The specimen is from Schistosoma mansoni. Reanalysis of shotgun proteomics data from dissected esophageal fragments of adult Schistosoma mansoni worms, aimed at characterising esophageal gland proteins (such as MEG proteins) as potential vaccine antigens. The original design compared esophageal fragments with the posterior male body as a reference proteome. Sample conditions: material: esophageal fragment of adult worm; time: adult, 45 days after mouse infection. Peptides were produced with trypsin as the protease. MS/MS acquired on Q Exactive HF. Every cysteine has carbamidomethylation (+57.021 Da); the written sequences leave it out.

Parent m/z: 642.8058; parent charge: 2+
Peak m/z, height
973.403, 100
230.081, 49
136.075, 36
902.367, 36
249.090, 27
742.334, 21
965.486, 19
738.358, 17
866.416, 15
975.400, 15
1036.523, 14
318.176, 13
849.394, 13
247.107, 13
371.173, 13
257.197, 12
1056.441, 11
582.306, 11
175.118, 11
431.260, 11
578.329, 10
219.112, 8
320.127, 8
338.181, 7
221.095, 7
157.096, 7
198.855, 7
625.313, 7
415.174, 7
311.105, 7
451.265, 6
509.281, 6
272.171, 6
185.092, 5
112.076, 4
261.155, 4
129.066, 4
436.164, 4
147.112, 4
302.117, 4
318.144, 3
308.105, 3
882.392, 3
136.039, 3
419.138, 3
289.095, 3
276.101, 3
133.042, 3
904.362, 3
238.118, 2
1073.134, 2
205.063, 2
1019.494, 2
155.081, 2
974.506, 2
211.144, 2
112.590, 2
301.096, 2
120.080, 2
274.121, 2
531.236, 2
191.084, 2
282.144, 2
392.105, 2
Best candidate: M[Oxidation]TAVQCFIGNK (0.99)
Modifications: oxidation on M1
Chemical formula: C54H89N15O17S2
Calculated monoisotopic mass: 1283.6002 Da
Precursor mass error: -2.5 ppm
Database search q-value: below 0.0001
Precursor neutral mass: 1283.597 Da
Ion assignments: 120.08 -> immonium F; 133.04 -> immonium C(cam); 147.11 -> y1; 185.09 -> b2-CH4SO; 221.10 -> a2; 249.09 -> b2; 261.16 -> y2; 302.12 -> b3-H2O; 318.18 -> y3; 320.13 -> b3; 431.26 -> y4; 436.16 -> internal QCF; 578.33 -> y5; 738.36 -> y6; 849.39 -> y7-NH3; 866.42 -> y7; 965.49 -> y8; 1019.49 -> y9-NH3; 1036.52 -> y9